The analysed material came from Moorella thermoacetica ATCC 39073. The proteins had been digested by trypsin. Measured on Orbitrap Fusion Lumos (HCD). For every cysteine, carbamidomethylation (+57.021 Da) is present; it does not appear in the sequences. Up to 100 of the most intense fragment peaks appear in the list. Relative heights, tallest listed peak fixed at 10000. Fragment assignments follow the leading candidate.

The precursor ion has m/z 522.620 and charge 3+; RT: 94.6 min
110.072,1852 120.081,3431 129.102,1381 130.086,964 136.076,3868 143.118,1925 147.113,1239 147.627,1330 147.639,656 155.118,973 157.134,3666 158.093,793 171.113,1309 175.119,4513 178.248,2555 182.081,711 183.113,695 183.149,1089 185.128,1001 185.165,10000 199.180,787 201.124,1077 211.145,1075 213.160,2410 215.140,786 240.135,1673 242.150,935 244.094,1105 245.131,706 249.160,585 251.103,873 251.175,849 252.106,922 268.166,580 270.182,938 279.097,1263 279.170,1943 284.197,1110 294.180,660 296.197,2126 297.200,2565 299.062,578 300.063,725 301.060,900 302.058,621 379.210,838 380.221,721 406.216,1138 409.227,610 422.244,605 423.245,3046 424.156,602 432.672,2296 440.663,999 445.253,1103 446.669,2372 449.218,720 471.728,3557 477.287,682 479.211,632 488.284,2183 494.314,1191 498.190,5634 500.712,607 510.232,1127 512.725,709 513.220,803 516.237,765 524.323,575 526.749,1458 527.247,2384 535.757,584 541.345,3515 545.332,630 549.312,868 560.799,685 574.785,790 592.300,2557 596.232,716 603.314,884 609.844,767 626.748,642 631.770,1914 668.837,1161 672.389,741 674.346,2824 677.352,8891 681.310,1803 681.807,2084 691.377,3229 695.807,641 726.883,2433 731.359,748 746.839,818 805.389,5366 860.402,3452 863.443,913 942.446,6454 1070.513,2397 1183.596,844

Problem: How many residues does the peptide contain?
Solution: Number of residues: 14.

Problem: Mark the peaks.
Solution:
175.119	y1
488.284	y4
603.314	y5
674.346	y6
805.389	y7
942.446	y8
471.728	y8 2+
1070.513	y9
535.757	y9 2+
1183.596	y10
592.300	y10 2+
677.352	y12 2+
726.883	y13 2+
213.160	b2
270.182	b3
158.093	y1-NH3
526.749	y9-H2O 2+
527.247	y9-NH3 2+
668.837	y12-NH3 2+
185.165	a2
284.197	int(GIL)
379.210	int(LQH)
110.072	Imm-H

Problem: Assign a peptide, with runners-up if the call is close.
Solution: LVGILQHMADELAR, very high

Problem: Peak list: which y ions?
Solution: y1, y4, y5, y6, y7, y8, y9, y10, y12 and y13.